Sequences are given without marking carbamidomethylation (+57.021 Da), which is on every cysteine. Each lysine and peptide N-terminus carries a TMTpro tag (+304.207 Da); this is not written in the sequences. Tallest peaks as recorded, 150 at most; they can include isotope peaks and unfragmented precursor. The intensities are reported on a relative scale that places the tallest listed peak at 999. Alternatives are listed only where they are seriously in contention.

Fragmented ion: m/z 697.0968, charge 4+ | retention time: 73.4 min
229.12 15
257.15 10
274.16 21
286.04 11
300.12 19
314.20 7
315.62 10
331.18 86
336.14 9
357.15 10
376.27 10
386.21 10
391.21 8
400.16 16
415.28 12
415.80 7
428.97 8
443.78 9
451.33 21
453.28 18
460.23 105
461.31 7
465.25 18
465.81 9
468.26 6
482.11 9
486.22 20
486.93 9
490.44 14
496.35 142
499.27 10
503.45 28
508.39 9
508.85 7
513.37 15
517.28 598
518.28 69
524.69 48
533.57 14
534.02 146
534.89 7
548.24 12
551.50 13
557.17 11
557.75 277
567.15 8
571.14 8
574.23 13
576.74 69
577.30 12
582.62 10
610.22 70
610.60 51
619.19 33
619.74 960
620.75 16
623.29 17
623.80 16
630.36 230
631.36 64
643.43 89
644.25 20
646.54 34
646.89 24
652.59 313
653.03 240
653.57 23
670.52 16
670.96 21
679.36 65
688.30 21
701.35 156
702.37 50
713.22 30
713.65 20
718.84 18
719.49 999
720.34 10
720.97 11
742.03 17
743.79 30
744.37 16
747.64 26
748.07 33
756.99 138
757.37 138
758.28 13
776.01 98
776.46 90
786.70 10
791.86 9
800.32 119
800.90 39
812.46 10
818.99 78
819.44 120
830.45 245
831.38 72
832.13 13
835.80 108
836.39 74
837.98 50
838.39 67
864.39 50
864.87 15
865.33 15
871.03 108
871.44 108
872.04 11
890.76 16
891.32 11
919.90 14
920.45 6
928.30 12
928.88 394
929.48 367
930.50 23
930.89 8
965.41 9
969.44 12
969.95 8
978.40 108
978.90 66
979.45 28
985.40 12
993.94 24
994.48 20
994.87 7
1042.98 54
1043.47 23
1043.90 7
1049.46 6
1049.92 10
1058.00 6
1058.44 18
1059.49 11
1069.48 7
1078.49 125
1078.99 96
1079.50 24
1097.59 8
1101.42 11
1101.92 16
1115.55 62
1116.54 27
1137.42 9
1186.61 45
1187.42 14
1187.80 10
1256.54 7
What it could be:
1. AHASQGCFGHEIAGEVEAIGEGVR - 0.99
Monoisotopic mass: 2784.3574 Da
Bonds covered: 15 of 23
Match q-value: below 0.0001
Protein match: Putative Zinc-containing dehydrogenase (KY5_6962, A0A291QJI8)
Position in protein: 101-124
Order not fixed by the main ion series: A1-Q5, G6-H10
Annotation: {"274.16": "y2", "331.18": "y3", "460.23": "y4", "461.31": "y4 M+1", "517.28": "y5", "518.28": "y5 M+1", "534.02": "b12^3+", "557.75": "b13^3+", "619.74": "b15^3+", "630.36": "y6", "631.36": "y6 M+1", "643.43": "a4", "652.59": "b16^3+", "679.36": "b10^2+", "701.35": "y7", "702.37": "y7 M+1", "719.49": "b18^3+", "743.79": "b11^2+", "756.99": "b19^3+", "776.01": "b20^3+", "800.32": "b12^2+", "819.44": "b21^3+", "830.45": "y8", "831.38": "y8 M+1", "835.80": "b13^2+", "864.39": "b14^2+", "871.44": "b23^3+", "928.88": "b15^2+", "929.48": "y9", "930.50": "y9 M+1", "978.40": "b16^2+", "993.94": "y19^2+", "1042.98": "b17^2+", "1078.49": "b18^2+", "1115.55": "y11", "1116.54": "y11 M+1", "1186.61": "y12", "1187.42": "y12 M+1"}

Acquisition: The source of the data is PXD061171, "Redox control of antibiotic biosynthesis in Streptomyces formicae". The material is from Streptomyces formicae. Recorded for this sample: material: whole-cell biomass; medium: SFM agar; time: 5 days growth. Digested with trypsin. MS/MS on Orbitrap Eclipse, fragmentation by CID. Fragment m/z values are accurate only to about 0.5.